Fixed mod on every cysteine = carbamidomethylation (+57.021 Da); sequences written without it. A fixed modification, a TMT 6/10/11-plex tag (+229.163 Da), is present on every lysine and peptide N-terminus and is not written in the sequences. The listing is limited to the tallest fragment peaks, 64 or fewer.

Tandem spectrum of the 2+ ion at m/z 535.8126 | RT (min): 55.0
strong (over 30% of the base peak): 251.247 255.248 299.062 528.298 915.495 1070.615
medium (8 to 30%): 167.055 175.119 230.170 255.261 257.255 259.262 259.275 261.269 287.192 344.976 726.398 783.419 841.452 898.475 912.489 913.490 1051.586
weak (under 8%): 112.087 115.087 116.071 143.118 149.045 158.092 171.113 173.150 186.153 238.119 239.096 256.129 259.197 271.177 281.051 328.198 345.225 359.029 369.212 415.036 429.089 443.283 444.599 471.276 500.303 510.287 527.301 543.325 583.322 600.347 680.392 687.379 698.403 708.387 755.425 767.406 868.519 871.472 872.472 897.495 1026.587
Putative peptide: GPSGPTGLR (very strong)
Modified residues: only the fixed ones; Chemical formula: C43[13C]4H80N13[15N]O14; Bonds covered: 7 of 8; Measured neutral mass: 1069.611 Da
What each peak is: {"immonium R-NH3": 112.087, "y1-NH3": 158.092, "y1": 175.119, "cleaved tag": 230.170, "internal-GPT-H2O": 238.119, "internal-GPT": 256.129, "a1": 259.197, "y2-NH3": 271.177, "b1": 287.192, "y3-NH3": 328.198, "y3": 345.225, "internal-PTGL": 369.212, "a3": 443.283, "b3": 471.276, "a4": 500.303, "b4-H2O": 510.287, "precursor-NH3^2+": 527.301, "b4": 528.298, "y5": 543.325, "y6-NH3": 583.322, "y6": 600.347, "y7": 687.379, "a6": 698.403, "b6-H2O": 708.387, "b6": 726.398, "a7": 755.425, "y8-NH3": 767.406, "b7": 783.419, "precursor": 1070.615}

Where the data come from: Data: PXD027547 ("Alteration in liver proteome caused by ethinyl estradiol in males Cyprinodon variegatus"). The sample material stems from Cyprinodon variegatus. The sample: run type: fraction series; material: liver; sex: male; TMT mix: 5 ethinyl estradiol 100 ng/L pools and 5 solvent control (DMSO) pools; time: 7 days exposure. Protease for the digest: trypsin. The spectra were recorded on LTQ Orbitrap Elite.